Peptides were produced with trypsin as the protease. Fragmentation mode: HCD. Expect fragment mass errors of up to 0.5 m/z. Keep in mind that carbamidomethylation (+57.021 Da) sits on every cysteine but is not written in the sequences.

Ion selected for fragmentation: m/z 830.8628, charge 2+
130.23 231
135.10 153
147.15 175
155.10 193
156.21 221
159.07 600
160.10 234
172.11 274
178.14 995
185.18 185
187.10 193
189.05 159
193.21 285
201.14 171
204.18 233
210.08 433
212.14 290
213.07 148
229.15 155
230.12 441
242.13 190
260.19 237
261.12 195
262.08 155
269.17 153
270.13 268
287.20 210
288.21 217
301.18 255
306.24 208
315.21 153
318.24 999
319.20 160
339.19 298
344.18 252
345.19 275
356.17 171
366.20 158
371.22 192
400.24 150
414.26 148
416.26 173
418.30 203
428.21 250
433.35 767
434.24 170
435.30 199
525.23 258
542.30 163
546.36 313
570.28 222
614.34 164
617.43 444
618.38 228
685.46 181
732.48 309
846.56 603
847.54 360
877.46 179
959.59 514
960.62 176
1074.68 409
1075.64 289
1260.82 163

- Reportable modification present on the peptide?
  None.

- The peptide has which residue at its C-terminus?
  Lysine (K)

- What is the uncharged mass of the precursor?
  1659.711 Da, which is the difference m/z − 1.00728 multiplied by 2.

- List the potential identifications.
  GNDNWDLNDALDGGGK
Confidence: confident, 99%

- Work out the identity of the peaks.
    130.23 y1-NH3
  147.15 y1
  155.10 b2-NH3
  159.07 imm. W
  172.11 b2
  204.18 y2
  269.17 b3-H2O
  270.13 b3-NH3
  287.20 b3
  318.24 y4
  416.26 y5-NH3
  433.35 y5
  434.24 y5 13C
  546.36 y6
  570.28 b5-NH3
  617.43 y7
  618.38 y7 13C
  732.48 y8
  846.56 y9
  847.54 y9 13C
  959.59 y10
  960.62 y10 13C
  1074.68 y11
  1075.64 y11 13C
  1260.82 y12

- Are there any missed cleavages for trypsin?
  Zero missed sites.

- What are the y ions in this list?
  y1, y2, y4, y5, y6, y7, y8, y9, y10, y11 and y12.